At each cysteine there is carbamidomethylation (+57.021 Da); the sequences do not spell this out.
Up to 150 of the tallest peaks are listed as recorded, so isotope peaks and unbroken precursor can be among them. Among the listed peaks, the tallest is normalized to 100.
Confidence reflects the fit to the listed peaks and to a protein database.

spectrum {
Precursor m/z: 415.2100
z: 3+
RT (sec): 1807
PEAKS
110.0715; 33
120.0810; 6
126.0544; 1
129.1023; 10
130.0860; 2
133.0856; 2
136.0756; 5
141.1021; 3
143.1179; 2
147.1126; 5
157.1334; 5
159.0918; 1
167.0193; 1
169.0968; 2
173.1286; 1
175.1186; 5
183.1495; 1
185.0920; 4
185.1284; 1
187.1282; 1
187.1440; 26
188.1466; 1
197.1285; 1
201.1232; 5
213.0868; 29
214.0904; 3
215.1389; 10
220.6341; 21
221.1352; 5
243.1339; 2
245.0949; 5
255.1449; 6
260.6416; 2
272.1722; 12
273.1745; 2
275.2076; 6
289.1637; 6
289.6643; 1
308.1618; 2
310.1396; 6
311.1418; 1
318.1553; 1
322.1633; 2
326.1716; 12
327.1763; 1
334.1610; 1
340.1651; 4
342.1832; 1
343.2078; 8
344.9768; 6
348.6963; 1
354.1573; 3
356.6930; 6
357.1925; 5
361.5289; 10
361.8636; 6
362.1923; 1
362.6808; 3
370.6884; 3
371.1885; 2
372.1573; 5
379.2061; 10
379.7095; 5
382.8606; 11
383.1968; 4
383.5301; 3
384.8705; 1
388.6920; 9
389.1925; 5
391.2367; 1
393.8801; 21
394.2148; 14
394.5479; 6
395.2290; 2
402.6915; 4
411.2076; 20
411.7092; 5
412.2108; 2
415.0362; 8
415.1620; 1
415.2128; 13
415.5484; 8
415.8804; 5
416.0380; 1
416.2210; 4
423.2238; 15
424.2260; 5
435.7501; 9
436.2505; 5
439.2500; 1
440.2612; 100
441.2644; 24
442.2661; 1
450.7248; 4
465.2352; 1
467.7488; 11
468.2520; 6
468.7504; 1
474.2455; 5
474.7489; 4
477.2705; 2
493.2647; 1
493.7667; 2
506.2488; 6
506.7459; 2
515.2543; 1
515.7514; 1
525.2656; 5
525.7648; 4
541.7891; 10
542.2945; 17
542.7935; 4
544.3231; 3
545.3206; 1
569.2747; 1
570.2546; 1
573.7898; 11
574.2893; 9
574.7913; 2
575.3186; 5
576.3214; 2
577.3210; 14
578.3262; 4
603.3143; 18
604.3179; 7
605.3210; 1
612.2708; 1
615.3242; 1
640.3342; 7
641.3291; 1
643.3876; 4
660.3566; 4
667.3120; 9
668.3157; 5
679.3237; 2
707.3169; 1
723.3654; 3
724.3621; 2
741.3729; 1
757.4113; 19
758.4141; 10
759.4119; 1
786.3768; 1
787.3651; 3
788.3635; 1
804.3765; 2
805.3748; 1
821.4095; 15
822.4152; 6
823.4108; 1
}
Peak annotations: imm(H) (110.07) | internal-PA-CO (141.10) | internal-PA (169.10) | y1 (175.12) | internal-PD-CO (185.09) | internal-PD (213.09) | internal-PD 13C (214.09) | y4^2 (220.63) | y4^2 13C (221.14) | internal-PM[Oxidation] (245.09) | y2-NH3 (255.14) | y2 (272.17) | y2 13C (273.17) | y5^2 (289.16) | y5^2 13C (289.66) | b3 (310.14) | b3 13C (311.14) | internal-PDL (326.17) | internal-PDL 13C (327.18) | y3 (343.21) | y6^2 (362.68) | y7-CH4SO^2 (379.21) | y7-CH4SO^2 13C (379.71) | y10^3 (382.86) | y10^3 13C (383.20) | y10^3 13C2 (383.53) | p-CH4SO^3 (393.88) | p-CH4SO^3 13C (394.21) | p-CH4SO^3 13C2 (394.55) | a4 (395.23) | b7^2 (402.69) | y7^2 (411.21) | y7^2 13C (411.71) | y7^2 13C2 (412.21) | p^3 (415.21) | p^3 13C (415.55) | p^3 13C2 (415.88) | b4 (423.22) | b4 13C (424.23) | y8-CH4SO^2 (435.75) | y8-CH4SO^2 13C (436.25) | y4 (440.26) | y4 13C (441.26) | y4 13C2 (442.27) | y8^2 (467.75) | y8^2 13C (468.25) | y8^2 13C2 (468.75) | y9-CH4SO^2 (493.26) | y9-CH4SO^2 13C (493.77) | y9^2 (525.27) | y9^2 13C (525.76) | y10-CH4SO^2 (541.79) | y10^2 (573.79) | y10^2 13C (574.29) | y10^2 13C2 (574.79) | y5 (577.32) | y5 13C (578.33) | b6-CH4SO (603.31) | b6-CH4SO 13C (604.32) | b6-CH4SO 13C2 (605.32) | y6-CH4SO (660.36) | b6 (667.31) | b6 13C (668.32) | internal-PDLPM[Oxidation]H (707.32) | y7-CH4SO (757.41) | y7-CH4SO 13C (758.41) | y7-CH4SO 13C2 (759.41) | b7 (804.38) | b7 13C (805.37) | y7 (821.41) | y7 13C (822.42)
Putative peptide: PPDLPM[Oxidation]HPAPR - good
Calculated mass: 1242.6179 Da
Source protein: Ubiquitin carboxyl-terminal hydrolase 25 (USP25, Q9UHP3)
Location: 528-538
Taxon: Homo sapiens
Precursor neutral mass: 1242.608 Da

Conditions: The sample derives from Homo sapiens. Fragmentation | HCD.